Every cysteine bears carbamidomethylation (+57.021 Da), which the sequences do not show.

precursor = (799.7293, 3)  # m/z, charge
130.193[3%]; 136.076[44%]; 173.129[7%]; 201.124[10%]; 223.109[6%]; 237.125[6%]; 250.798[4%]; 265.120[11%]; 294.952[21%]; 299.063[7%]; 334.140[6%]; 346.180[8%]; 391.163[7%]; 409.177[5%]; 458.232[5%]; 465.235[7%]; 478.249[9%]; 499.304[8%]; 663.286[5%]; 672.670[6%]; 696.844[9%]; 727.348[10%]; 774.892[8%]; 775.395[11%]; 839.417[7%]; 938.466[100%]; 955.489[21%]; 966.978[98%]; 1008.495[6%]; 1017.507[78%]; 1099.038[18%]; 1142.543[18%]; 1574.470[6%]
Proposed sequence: ISYTGPTERPPNEPEETPVQR (0.99)
Formula: C103H161N29O37
Calculated mass: 2396.1608 Da
Mass error: +2.2 ppm
Bonds covered: 10 of 20
Organism: Homo sapiens
Annotation:
130.193[3%] = ?; 136.076[44%] = imm Y; 173.129[7%] = a2; 201.124[10%] = b2; 223.109[6%] = ?; 237.125[6%] = YT-CO internal; 250.798[4%] = ?; 265.120[11%] = YT internal; 294.952[21%] = ?; 299.063[7%] = ?; 334.140[6%] = ?; 346.180[8%] = b3-H2O; 391.163[7%] = ?; 409.177[5%] = SYTG internal; 458.232[5%] = ?; 465.235[7%] = b4; 478.249[9%] = y8++; 499.304[8%] = y4; 663.286[5%] = ?; 672.670[6%] = ?; 696.844[9%] = y12++; 727.348[10%] = ?; 774.892[8%] = y13++; 775.395[11%] = y13++ iso1; 839.417[7%] = y14++; 938.466[100%] = y16++; 955.489[21%] = y8; 966.978[98%] = y17++; 1008.495[6%] = y18-H2O++; 1017.507[78%] = y18++; 1099.038[18%] = y19++; 1142.543[18%] = y20++; 1574.470[6%] = ?

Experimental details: Species: Homo sapiens. The technique used to fragment the peptides was HCD.